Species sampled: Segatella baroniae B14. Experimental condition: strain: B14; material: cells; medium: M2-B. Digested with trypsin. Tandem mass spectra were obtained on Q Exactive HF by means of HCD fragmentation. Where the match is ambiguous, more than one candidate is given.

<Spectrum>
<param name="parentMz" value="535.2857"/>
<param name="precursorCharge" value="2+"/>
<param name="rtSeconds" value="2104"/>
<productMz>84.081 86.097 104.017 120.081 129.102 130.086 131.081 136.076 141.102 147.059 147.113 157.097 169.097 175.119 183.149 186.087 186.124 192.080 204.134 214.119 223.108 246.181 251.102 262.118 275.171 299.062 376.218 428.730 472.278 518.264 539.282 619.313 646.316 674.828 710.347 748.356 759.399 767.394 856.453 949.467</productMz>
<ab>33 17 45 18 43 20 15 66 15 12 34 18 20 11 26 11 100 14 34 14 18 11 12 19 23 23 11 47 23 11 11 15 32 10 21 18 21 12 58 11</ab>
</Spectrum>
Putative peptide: NVPIDNNGVK
Match confidence: firm
Molecular formula: C45H76N14O16
Calculated monoisotopic mass: 1068.5564 Da
Matched intensity: 45%
Cleavages seen: 6 of 9
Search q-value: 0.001
Species: Segatella baroniae
Precursor neutral mass: 1068.557 Da
Termini: one end was not made by the enzyme
Order not shown by the fragments: N1-V2, N6-G8
Peak labels: 186.12 is a2; 856.45 is y8; 428.73 is y8++; 129.10 is y1-H2O; 147.11 is y1; 84.08 is Imm-K-NH3; 646.32 is y6; 759.40 is y7; 130.09 is y1-NH3; 86.10 is Imm-L/I; 214.12 is b2; 539.28 is b5; 246.18 is y2